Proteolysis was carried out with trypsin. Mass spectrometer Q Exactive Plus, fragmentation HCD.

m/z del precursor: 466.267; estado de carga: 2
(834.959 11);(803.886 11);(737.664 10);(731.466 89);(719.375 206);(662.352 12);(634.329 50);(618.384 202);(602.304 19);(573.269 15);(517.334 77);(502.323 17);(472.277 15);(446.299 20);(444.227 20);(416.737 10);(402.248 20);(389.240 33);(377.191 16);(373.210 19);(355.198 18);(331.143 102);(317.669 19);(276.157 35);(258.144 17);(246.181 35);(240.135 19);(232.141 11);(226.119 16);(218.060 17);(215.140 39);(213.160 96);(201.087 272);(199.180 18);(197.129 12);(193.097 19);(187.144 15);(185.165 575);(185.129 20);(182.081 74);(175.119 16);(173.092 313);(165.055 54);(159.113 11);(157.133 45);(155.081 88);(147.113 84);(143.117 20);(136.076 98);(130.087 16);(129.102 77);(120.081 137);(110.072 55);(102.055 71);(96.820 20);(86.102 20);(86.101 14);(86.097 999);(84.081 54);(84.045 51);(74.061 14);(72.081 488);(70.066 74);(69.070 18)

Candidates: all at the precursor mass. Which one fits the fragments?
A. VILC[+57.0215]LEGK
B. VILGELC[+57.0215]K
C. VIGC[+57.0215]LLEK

Answer: C

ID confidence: firm
What each peak is: y1 (147.11); y2 (276.16); y3 (389.24); y4 (502.32); y5 (662.35); y6 (719.38); y7++ (416.74); b2 (213.16); y1-H2O (129.10); y1-NH3 (130.09); y2-H2O (258.14); a2 (185.17); int(GC[+57.0215]) (218.06); int(IGC[+57.0215]) (331.14); int(IGC[+57.0215]L) (444.23); V immonium (72.08); E-H2O immonium (84.05); K-NH3 immonium (84.08); L/I immonium (86.10); E immonium (102.06)
Further peaks fit a co-eluting peptide: AEITASLVK, charge 2, m/z 466.28; its peaks: b2 (201.09); y2 (246.18); y4 (446.30); y5 (517.33); y6 (618.38); y7 (731.47)